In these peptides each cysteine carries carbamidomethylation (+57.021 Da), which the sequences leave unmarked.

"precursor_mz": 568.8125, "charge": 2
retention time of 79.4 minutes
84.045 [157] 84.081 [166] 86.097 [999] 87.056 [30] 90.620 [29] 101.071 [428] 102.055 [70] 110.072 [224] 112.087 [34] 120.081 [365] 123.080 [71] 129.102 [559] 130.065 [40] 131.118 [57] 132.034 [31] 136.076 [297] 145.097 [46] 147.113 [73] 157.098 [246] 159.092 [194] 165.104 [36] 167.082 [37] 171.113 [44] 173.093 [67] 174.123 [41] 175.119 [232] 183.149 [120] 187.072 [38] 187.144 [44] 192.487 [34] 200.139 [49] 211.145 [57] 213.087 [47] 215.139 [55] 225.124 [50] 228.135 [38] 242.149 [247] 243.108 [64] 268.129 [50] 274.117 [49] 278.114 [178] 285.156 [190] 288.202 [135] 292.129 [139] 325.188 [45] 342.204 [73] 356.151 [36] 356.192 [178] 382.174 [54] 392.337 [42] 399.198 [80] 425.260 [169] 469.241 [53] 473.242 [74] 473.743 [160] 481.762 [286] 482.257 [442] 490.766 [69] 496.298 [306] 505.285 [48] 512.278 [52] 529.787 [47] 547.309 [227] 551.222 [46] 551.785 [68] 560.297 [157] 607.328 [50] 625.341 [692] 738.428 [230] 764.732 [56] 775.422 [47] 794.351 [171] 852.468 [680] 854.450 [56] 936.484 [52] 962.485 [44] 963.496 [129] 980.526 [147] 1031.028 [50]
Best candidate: [Carbamyl]-LQNIEAHLR
Certainty: almost certain, 99%
Elemental formula: C48H81N17O15
Error: +0.6 ppm
Share of listed intensity explained: 62%
Organism: Homo sapiens
Observed mass: 1135.610 Da
Order taken from the database: none
Fragment matches: y1 = 175.12 | y2 = 288.20 | y3 = 425.26 | y4 = 496.30 | y5 = 625.34 | y6 = 738.43 | y7 = 852.47 | y8 = 980.53 | y8(2+) = 490.77 | b1 = 157.10 | b2 = 285.16 | b3 = 399.20 | b4 = 512.28 | y5-H2O = 607.33 | y8-NH3 = 963.50 | y8-NH3(2+) = 482.26 | b2-NH3 = 268.13 | b3-NH3 = 382.17 | b8-NH3(2+) = 473.24 | a1 = 129.10 | parent-NH3(2+) = 560.30 | int. NI-CO = 200.14 | int. NI = 228.14 | int. QN = 243.11 | int. QNI = 356.19 | imm E-H2O = 84.05 | imm L/I = 86.10 | imm N = 87.06 | imm Q = 101.07 | imm E = 102.06 | imm H = 110.07 | imm R-NH3 = 112.09

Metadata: The sample analysed here came from Homo sapiens. Sample conditions: strain: U2OS; treatment: untreated; time: 0 h; extract: His10-SUMO-2 conjugate purification (denaturing). The protein sample was treated with trypsin for digestion. For these spectra the fragmentation method was HCD.